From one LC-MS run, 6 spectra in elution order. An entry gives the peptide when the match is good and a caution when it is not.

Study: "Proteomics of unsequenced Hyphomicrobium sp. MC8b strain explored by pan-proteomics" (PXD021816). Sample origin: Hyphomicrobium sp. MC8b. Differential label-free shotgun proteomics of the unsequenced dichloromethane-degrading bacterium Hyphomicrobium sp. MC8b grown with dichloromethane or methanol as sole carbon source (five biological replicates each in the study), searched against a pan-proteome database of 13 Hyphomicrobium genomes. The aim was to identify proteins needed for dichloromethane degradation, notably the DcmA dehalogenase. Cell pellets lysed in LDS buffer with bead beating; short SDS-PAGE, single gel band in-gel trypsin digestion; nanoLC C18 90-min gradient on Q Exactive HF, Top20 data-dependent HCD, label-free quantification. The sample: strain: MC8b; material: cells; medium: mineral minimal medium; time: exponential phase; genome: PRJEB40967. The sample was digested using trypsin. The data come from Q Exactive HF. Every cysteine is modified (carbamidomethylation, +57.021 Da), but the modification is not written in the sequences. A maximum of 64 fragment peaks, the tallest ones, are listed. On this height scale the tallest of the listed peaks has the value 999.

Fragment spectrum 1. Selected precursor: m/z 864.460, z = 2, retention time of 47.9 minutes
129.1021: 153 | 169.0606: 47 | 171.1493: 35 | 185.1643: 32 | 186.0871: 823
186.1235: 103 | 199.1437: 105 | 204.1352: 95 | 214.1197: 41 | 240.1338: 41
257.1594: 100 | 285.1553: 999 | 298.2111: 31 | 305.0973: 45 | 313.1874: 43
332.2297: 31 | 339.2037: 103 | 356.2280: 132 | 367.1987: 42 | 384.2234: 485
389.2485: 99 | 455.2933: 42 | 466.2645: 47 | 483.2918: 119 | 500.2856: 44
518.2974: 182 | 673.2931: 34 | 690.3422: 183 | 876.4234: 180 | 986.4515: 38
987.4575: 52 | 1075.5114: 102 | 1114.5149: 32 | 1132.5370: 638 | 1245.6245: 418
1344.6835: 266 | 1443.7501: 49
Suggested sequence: no reliable match
Measured neutral mass: 1726.905 Da

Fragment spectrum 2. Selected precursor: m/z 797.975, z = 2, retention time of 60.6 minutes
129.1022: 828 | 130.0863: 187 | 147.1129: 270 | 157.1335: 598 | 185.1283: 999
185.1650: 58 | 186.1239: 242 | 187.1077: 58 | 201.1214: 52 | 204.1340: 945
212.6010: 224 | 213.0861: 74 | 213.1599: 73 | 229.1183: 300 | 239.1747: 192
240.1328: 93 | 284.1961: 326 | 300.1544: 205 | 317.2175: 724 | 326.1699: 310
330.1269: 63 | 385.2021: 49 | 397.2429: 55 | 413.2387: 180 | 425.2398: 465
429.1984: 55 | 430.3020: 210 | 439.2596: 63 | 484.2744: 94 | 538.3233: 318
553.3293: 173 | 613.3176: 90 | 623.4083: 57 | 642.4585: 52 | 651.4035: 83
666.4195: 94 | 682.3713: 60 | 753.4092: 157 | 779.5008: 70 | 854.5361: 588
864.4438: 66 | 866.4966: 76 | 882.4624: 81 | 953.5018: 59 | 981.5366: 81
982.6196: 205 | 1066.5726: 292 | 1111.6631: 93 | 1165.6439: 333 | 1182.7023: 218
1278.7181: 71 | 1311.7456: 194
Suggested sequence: no reliable match
Measured neutral mass: 1593.935 Da

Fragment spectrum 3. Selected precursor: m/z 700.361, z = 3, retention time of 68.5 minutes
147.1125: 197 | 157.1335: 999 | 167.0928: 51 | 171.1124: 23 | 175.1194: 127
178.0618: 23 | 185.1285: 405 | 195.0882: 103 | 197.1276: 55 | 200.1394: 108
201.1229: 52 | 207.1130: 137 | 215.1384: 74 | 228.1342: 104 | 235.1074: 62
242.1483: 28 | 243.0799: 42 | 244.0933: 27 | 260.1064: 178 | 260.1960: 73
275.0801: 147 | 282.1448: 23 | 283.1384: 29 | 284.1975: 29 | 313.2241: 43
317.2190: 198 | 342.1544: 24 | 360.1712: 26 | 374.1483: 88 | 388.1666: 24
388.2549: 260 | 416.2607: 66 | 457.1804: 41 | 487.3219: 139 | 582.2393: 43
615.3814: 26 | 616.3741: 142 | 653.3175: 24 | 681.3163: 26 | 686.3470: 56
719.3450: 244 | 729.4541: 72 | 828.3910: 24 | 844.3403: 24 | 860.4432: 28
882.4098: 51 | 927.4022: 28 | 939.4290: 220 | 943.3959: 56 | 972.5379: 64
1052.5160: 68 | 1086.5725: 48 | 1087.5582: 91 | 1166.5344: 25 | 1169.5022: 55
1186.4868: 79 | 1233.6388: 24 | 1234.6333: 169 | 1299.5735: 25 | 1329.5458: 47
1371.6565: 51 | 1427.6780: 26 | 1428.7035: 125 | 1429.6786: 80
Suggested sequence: AIVCNIGHFDNEIQ(deam)VAGLK, fairly high, 85% or AIVCNIGHFDN(deam)EIQVAGLK, very low, 10%
Same sequence; the site is what is uncertain.
Calculated mass: 2098.0517 Da
Measured neutral mass: 2098.061 Da
Assignments, taking the likeliest candidate: y1 = 147.11 | a2 = 157.13 | int GH-28 = 167.09 | int IG = 171.11 | b2 = 185.13 | int GH = 195.09 | int NI-28 = 200.14 | int NI = 228.13 | int AGL = 242.15 | int NE = 244.09 | int VC = 260.11 | y2 = 260.20 | int CN = 275.08 | b3 = 284.20 | y3 = 317.22 | int GHF = 342.15 | int VCN = 374.15 | int CNI = 388.17 | y4 = 388.25 | int GHFD = 457.18 | y5 = 487.32 | y6 = 616.37 | y12^2 = 686.35 | y7 = 729.45 | y9 = 972.54 | y10 = 1087.56 | y11 = 1234.63 | y13 = 1428.70

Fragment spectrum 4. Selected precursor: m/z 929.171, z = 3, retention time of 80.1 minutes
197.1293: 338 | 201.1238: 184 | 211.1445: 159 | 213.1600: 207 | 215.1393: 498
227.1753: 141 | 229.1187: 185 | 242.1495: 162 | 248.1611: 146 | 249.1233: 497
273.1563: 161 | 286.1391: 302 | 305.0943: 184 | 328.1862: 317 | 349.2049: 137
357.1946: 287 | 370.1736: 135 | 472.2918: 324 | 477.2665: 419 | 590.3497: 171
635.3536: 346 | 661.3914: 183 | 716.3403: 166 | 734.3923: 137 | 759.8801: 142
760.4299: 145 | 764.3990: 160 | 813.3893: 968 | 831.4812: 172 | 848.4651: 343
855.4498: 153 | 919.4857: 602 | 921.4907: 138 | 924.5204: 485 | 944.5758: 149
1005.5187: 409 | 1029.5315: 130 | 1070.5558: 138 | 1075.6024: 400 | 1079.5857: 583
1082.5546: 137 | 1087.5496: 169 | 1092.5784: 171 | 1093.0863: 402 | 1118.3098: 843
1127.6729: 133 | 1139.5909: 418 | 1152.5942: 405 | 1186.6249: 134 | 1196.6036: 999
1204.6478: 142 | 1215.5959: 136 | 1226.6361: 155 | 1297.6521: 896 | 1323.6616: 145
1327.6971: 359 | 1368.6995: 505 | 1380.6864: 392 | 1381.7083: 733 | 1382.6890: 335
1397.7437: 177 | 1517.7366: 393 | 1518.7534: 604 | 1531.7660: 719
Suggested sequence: LVDSGKPVFGICLGHQMLGLALGATTK picked at isotope +2, fairly high, 85% or LVDSGKPVFGICLGHQ(deam)MLGLALGATTK picked at isotope +1, very low, 5%
Deamidation and a 13C precursor both add about 1 Da.
Calculated mass: 2782.4874 Da
Protein: Carbamoyl phosphate synthase small chain (carA, A0A1I7NWN0)
Measured neutral mass: 2784.491 Da (M+2 peak)
Assignments, taking the likeliest candidate: b2 = 213.16 | y2 = 248.16 | b3 = 328.19 | y3 = 349.20 | y5 = 477.27 | y6 = 590.35 | y7 = 661.39 | y9 = 831.48 | y10 = 944.58 | b19^2 = 1005.52 | y11 = 1075.60 | y21^2 = 1092.58 | y21^2 iso1 = 1093.09 | y14 = 1397.74

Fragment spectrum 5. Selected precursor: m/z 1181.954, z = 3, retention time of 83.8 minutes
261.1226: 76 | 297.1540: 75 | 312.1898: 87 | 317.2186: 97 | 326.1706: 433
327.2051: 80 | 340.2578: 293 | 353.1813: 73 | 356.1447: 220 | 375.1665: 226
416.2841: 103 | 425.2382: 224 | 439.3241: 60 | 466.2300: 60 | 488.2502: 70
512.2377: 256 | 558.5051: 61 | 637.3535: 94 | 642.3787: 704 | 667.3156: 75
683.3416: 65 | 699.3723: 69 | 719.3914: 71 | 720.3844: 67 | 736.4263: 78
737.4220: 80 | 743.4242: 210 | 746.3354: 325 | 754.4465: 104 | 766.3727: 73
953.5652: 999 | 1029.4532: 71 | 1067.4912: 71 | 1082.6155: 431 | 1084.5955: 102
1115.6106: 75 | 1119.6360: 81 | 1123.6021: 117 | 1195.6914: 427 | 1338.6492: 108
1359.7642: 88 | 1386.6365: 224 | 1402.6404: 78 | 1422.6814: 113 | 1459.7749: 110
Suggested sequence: IILVNSNPATIM(ox)TDPDLADATYIEPITPEVVAK picked at isotope +3, medium, 70% or IILVNSNPATIMTDP(ox)DLADATYIEPITPEVVAK picked at isotope +3, very low, 10%
Same sequence; the site is what is uncertain.
Measured neutral mass: 3542.840 Da (M+3 peak)
Assignments, taking the likeliest candidate: int PIT = 312.19 | y3 = 317.22 | int PDL = 326.17 | b3 = 340.26 | y4 = 416.28 | int PEVV = 425.24 | b4 = 439.32 | int PITPEV = 637.35 | y6 = 642.38 | b7-18 = 736.43 | b7-17 = 737.42 | y7 = 743.42 | b7 = 754.45 | y9 = 953.57 | y10 = 1082.62 | b11-17 = 1119.64 | y11 = 1195.69

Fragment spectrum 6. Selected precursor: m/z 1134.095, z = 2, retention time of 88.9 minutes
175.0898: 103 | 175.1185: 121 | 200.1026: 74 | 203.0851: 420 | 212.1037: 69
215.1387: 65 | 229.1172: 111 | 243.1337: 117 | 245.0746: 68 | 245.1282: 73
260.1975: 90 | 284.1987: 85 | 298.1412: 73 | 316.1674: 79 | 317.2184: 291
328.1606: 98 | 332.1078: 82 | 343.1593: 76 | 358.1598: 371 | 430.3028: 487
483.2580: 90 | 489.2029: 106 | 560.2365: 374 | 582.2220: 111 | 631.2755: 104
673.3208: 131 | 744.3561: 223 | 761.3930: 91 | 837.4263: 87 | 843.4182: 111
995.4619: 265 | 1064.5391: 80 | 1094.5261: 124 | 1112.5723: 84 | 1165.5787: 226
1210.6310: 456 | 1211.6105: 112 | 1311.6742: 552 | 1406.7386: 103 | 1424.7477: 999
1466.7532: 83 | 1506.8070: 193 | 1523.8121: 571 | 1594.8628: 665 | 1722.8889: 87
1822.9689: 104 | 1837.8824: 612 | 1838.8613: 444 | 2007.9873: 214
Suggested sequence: AMLEDIAVLTGGTVISEDLGIK with a sodium ion in place of a proton (+21.982 Da); the site is not settled, fairly high, 90%
Measured neutral mass: 2266.175 Da
Assignments: a2 = 175.09 | b2 = 203.09 | int LT = 215.14 | int DI = 229.12 | int LE = 243.13 | int ED = 245.07 | y2 = 260.20 | int IAV = 284.20 | b3 = 316.17 | y3 = 317.22 | int LED = 358.16 | y4 = 430.30 | int MLED = 489.20 | b5 = 560.24 | b6 = 673.32 | b7 = 744.36 | b8 = 843.42 | y12 = 1210.63 | y13 = 1311.67 | y14-18 = 1406.74 | y14 = 1424.75 | y15-17 = 1506.81 | y15 = 1523.81 | y16 = 1594.86 | y18 = 1822.97 | b18 = 1837.88 | b20 = 2007.99